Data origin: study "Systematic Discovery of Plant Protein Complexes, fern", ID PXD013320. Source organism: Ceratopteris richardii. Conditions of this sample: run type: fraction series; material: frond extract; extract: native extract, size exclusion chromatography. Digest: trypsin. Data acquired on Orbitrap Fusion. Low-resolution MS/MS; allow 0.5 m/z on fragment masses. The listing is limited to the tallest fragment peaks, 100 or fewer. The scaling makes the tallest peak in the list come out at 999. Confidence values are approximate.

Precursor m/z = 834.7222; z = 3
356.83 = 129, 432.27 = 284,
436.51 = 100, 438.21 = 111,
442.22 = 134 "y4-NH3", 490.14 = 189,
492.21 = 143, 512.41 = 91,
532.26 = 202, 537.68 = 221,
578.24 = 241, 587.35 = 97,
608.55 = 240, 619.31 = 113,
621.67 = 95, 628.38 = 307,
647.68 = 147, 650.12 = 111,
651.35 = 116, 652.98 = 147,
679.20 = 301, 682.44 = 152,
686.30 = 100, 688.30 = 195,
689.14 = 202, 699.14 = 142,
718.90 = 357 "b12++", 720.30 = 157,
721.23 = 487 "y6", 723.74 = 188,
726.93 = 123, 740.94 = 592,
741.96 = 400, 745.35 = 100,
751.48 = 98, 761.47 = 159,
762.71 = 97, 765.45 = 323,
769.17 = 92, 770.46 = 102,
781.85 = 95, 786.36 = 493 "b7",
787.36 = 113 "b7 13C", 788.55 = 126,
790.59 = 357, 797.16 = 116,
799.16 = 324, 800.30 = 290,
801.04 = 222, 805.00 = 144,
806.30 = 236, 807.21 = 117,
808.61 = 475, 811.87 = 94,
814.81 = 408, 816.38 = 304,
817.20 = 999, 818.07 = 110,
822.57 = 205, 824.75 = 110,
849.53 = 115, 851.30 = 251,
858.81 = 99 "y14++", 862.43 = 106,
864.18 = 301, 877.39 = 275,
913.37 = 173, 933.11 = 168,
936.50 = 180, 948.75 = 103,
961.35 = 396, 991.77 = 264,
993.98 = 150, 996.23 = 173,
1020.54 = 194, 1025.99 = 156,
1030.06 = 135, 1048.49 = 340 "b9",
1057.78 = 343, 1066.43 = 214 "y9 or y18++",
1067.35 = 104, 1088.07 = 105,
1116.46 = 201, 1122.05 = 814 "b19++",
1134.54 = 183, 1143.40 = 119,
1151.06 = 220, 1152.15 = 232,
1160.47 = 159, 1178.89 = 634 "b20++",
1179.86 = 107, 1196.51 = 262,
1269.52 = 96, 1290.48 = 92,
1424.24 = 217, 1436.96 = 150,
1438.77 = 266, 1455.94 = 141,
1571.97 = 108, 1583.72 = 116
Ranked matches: {"LQENMAVFDFQLSEEDM[+15.9949]QAIK": "90%"}
PTMs: oxidation on M17; Calculated monoisotopic mass: 2501.1454 Da; Bond coverage: 6 of 20; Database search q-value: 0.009; Species: Ceratopteris richardii; Measured neutral mass: 2501.145 Da; Stretches of unproven order: L1-V7, F8-D9, F10-L12, S13-E15, D16-A19